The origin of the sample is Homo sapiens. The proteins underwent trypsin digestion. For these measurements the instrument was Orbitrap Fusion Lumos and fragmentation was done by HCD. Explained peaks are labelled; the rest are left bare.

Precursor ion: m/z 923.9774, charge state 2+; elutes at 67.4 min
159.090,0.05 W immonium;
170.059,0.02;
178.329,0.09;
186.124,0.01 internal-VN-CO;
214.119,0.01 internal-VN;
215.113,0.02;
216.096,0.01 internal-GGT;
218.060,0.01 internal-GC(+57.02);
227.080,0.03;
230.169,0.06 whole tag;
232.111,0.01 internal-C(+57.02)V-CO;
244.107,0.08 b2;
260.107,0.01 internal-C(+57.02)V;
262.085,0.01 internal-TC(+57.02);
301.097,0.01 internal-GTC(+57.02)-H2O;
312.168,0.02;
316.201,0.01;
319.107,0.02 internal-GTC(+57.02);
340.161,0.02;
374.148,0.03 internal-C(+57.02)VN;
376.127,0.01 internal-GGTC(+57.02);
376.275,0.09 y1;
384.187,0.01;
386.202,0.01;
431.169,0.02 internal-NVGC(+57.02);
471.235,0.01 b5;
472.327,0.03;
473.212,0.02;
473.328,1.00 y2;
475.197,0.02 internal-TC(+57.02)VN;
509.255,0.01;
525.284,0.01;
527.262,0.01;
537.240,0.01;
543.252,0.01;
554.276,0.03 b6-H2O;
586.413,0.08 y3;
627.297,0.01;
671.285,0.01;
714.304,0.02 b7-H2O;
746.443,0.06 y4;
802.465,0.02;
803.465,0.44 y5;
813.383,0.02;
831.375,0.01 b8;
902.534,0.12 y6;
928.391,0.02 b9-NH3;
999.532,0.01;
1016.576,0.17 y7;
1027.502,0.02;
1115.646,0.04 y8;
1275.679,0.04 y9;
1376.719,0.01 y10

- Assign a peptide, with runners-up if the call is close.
  * WGLGGTC(+57.02)VNVGC(+57.02)IPK(+229.16) | firm

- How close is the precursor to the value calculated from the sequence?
  The error is -1.6 ppm relative to the theoretical m/z of 923.9789.

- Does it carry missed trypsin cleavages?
  No missed cleavages.